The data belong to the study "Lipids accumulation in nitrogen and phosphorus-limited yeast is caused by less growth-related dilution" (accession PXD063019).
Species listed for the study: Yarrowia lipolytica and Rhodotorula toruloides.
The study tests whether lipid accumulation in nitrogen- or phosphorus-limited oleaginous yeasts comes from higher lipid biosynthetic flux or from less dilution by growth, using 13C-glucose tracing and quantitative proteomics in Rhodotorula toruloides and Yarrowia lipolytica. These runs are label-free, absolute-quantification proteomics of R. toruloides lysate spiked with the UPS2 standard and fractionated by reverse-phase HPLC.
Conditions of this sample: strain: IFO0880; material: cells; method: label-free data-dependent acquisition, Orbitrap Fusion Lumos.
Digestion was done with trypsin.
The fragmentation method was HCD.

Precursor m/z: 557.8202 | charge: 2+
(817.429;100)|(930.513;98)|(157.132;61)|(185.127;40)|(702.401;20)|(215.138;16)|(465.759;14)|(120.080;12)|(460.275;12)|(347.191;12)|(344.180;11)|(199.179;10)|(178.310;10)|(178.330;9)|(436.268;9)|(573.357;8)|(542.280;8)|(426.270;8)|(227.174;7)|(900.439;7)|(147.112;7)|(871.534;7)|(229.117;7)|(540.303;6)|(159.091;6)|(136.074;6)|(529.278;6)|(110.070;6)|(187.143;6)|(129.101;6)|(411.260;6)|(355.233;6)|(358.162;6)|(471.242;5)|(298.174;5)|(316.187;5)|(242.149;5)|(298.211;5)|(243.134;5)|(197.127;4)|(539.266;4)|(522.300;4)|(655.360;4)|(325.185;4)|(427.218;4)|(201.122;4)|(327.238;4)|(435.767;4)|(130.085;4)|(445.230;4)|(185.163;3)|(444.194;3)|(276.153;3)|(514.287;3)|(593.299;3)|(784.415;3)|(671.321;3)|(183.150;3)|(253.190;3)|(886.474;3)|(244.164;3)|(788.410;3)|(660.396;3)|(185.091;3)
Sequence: ALIDEILAEK
Match confidence: near certain
Calculated monoisotopic mass: 1113.6281 Da
Mass error: -2.1 ppm
Share of listed intensity explained: 70%
Cleavages seen: 9 of 9
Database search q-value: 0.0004
Neutral mass: 1113.626 Da
Order taken from the database: none
Peak identities: 147.112 y1; 276.153 y2; 347.191 y3; 460.275 y4; 573.357 y5; 702.401 y6; 817.429 y7; 930.513 y8; 465.759 y8^2+; 522.300 y9^2+; 185.127 b2; 298.211 b3; 542.280 b5; 655.360 b6; 129.101 y1-H2O; 130.085 y1-NH3; 157.132 a2; 514.287 a5; 199.179 internal-LI-CO; 201.122 internal-ID-CO; 215.138 internal-EI-CO; 227.174 internal-LI; 229.117 internal-ID; 243.134 internal-EI; 358.162 internal-IDE; 471.242 internal-LIDE